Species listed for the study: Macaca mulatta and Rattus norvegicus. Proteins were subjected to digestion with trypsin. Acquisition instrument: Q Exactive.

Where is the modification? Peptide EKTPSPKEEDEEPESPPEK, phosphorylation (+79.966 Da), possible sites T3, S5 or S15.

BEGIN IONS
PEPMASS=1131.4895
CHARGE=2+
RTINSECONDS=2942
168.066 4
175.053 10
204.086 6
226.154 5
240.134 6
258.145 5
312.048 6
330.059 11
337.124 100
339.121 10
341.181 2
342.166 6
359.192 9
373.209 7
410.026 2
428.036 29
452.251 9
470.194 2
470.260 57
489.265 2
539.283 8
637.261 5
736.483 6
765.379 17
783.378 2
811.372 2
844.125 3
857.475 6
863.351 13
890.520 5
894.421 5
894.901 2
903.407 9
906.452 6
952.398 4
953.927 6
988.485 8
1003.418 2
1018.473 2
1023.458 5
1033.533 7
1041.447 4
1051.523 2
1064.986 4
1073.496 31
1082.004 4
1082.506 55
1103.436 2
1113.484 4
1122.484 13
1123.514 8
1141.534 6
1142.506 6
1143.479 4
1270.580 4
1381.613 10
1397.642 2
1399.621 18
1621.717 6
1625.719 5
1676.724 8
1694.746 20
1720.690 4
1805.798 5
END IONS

Site = S15; peptide = EKTPSPKEEDEEPES(+79.97)PPEK. Ion evidence (y7 at 863.351, b10 at 1141.534 and b12 at 1399.621) fits S15, not S5. b3 at 359.192, y7 at 863.351 and b12 at 1399.621 can be matched with the modification on S15, but not with it on T3.

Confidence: near certain
Peaks accounted for: 470.260 [y4], 1082.506 [precursor-H3PO4 2+], 1694.746 [b15-H3PO4], 1399.621 [b12], 765.379 [y7-H3PO4], 1122.484 [precursor-H2O 2+], 863.351 [y7], 1381.613 [b12-H2O], 452.251 [y4-H2O], 903.407 [y16-H3PO4 2+], 359.192 [b3], 539.283 [y5-H3PO4], 373.209 [y3], 240.134 [b2-H2O], 1141.534 [b10], 953.927 [y17-H3PO4 2+], 1621.717 [y14-H3PO4], 342.166 [b3-NH3], 1805.798 [y16-H3PO4], 226.154 [int. PK], 1023.458 [y9-H3PO4], 894.421 [y8-H3PO4], 1625.719 [b14], 637.261 [y5], 258.145 [b2], 1270.580 [b11], 952.398 [y16 2+], 1103.436 [y9-H2O], 341.181 [b3-H2O], 811.372 [y14-H3PO4 2+]